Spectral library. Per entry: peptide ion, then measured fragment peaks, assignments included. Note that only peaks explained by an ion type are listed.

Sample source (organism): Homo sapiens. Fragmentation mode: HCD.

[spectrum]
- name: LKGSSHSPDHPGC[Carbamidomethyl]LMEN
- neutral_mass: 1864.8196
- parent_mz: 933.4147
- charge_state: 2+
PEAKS
[315.110:12] [internal PGC[Carbamidomethyl]]
[428.193:18] [internal PGC[Carbamidomethyl]L]
[610.326:29] [b_6]
[688.277:15] [y_12-H2O 2+]
[697.361:37] [b_7]
[737.344:19] [b_14 2+]
[802.865:32] [b_15 2+]
[804.305:16] [y_15-NH3 2+]
[812.823:41] [y_15 2+]
[820.328:100] [y_7]
[867.386:39] [b_16 2+]
[867.886:56] [b_16 2+ isotope]
[909.435:28] [b_9]
[924.409:21] [precursor-H2O 2+]
[924.902:68] [precursor-NH3 2+]
[925.401:84] [precursor-NH3 2+ isotope]
[957.389:25] [y_8]
[1046.497:76] [b_10]
[1169.462:42] [y_10]
[1256.492:26] [y_11]
[1393.546:12] [y_12]
[1624.639:16] [y_15]
Match confidence: 99%

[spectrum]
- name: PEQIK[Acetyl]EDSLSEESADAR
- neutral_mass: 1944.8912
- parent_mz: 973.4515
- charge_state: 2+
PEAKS
[175.119:13] [y_1]
[199.108:12] [a_2]
[227.102:24] [b_2]
[242.149:8] [internal QI]
[246.156:54] [y_2]
[355.161:100] [b_3]
[361.182:8] [y_3]
[432.220:7] [y_4]
[440.251:11] [a_4]
[468.245:32] [b_4]
[519.252:18] [y_5]
[638.350:22] [b_5]
[648.291:15] [y_6]
[767.391:14] [b_6]
[777.335:13] [y_7]
[851.398:12] [y_15-H2O 2+]
[864.368:41] [y_8]
[882.419:16] [b_7]
[964.445:13] [precursor-H2O 2+]
[964.947:18] [precursor-NH3 2+]
[977.455:14] [y_9]
[1064.486:35] [y_10]
[1082.531:6] [b_9]
[1179.510:40] [y_11]
[1290.536:8] [y_12-H2O]
[1308.552:61] [y_12]
[1478.659:67] [y_13]
[1591.745:25] [y_14]
Match confidence: 99%

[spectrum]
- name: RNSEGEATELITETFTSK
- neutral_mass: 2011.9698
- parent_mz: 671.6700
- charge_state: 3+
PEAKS
[120.082:16] [F immonium]
[129.104:13] [y_1-H2O]
[147.114:10] [y_1]
[215.141:23] [internal IT]
[231.099:11] [internal TE]
[234.148:10] [y_2]
[335.195:23] [y_3]
[414.189:30] [b_8-H2O 2+]
[478.711:35] [b_9-H2O 2+]
[482.262:15] [y_4]
[487.717:12] [b_9 2+]
[544.256:14] [b_5]
[583.313:27] [y_5]
[673.297:32] [b_6]
[712.359:24] [y_6]
[744.332:31] [b_7]
[795.391:12] [y_7-H2O]
[813.403:100] [y_7]
[827.370:22] [b_8-H2O]
[845.385:15] [b_8]
[926.489:53] [y_8]
[974.425:91] [b_9]
[1039.584:16] [y_9]
[1087.511:44] [b_10]
Match confidence: 99%

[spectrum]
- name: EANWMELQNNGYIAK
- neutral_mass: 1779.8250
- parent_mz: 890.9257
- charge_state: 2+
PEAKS
[129.104:31] [y_1-H2O]
[136.077:20] [Y immonium]
[147.114:26] [y_1]
[159.093:38] [W immonium]
[183.078:22] [b_2-H2O]
[201.125:24] [y_2-NH3]
[218.152:52] [y_2]
[243.135:30] [internal EL]
[273.137:32] [internal NW-CO]
[297.122:42] [b_3-H2O]
[301.132:22] [internal NW]
[315.133:69] [b_3]
[331.237:37] [y_3]
[473.219:35] [a_4]
[483.202:43] [b_4-H2O]
[501.213:32] [b_4]
[551.328:26] [y_5]
[615.228:25] [b_5-NH3]
[665.366:18] [y_6]
[779.411:55] [y_7]
[907.471:58] [y_8]
[1149.601:100] [y_10]
[1280.645:93] [y_11]
Match confidence: 99%

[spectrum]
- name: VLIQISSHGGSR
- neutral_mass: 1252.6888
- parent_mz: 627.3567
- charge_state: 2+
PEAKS
[175.121:8] [y_1]
[185.166:39] [a_2]
[213.162:73] [b_2]
[242.152:38] [internal IQ]
[326.246:15] [b_3]
[355.239:12] [internal LIQ]
[376.199:20] [y_4]
[454.305:22] [b_4]
[455.731:13] [y_9-H2O 2+]
[456.224:27] [y_9-NH3 2+]
[464.736:17] [y_9 2+]
[513.258:12] [y_5]
[521.280:50] [y_10 2+]
[577.824:16] [y_11 2+]
[600.287:22] [y_6]
[687.323:100] [y_7]
[800.406:75] [y_8]
[911.437:16] [y_9-NH3]
[928.468:73] [y_9]
[1041.552:33] [y_10]
Match confidence: 99%

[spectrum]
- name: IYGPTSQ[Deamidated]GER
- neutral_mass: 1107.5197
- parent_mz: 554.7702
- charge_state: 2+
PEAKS
[127.088:3] [internal GP-CO]
[136.077:40] [Y immonium]
[155.083:2] [internal GP]
[175.120:6] [y_1]
[249.162:54] [a_2]
[277.158:10] [b_2]
[330.654:5] [y_6-H2O 2+]
[334.179:3] [b_3]
[361.185:9] [y_3]
[388.186:17] [y_7 2+]
[407.691:7] [y_8-H2O 2+]
[416.699:6] [y_8 2+]
[498.226:2] [y_9 2+]
[577.264:10] [y_5]
[678.309:11] [y_6]
[775.361:15] [y_7]
[832.385:100] [y_8]
[995.449:20] [y_9]
Match confidence: 99%